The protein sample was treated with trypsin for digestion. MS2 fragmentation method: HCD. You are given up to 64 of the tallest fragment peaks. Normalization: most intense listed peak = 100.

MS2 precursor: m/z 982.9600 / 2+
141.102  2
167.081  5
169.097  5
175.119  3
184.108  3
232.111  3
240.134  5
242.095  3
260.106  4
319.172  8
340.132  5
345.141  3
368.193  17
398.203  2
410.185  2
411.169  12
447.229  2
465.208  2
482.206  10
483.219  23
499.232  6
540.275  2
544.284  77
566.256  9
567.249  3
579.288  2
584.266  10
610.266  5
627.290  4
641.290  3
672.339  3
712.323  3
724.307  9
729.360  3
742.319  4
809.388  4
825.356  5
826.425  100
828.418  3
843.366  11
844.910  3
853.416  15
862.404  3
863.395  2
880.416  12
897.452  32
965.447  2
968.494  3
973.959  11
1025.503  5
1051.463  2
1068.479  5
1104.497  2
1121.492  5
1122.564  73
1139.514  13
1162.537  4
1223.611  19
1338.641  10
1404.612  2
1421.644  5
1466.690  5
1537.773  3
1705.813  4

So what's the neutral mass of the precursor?
By the relation M = (m/z − 1.00728) × 2, M is 1963.905 Da.

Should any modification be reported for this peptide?
Modifications to report: none.

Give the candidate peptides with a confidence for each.
QMPAAQDTPGAAPGQPGAGSR
How sure: 0.90

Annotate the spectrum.
y1 = 175.119, y3 = 319.172, y5 = 447.229, y6 = 544.284, y7 = 672.339, y8 = 729.360, y10 = 897.452, y11 = 968.494, y12 = 1025.503, y13 = 1122.564, y14 = 1223.611, y15 = 1338.641, y16 = 1466.690, y19 = 1705.813, y19²⁺ = 853.416, b2 = 260.106, b5 = 499.232, b6 = 627.290, b7 = 742.319, b8 = 843.366, b11 = 1068.479, b12 = 1139.514, b15 = 1421.644, y9-NH3 = 809.388, y19-NH3²⁺ = 844.910, b2-H2O = 242.095, b3-NH3 = 340.132, b4-H2O = 410.185, b4-NH3 = 411.169, b5-NH3 = 482.206, b6-NH3 = 610.266, b7-H2O = 724.307, b8-H2O = 825.356, b12-H2O = 1121.492, b15-NH3 = 1404.612, a2 = 232.111, precursor-H2O²⁺ = 973.959, int(PA-CO) = 141.102, int(PA) = 169.097, int(PAA) = 240.134, int(QDT) = 345.141, int(PAAQ) = 368.193, int(PAAQD) = 483.219, int(PAAQDT) = 584.266

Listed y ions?
y1, y3, y5, y6, y7, y8, y10, y11, y12, y13, y14, y15, y16 and y19.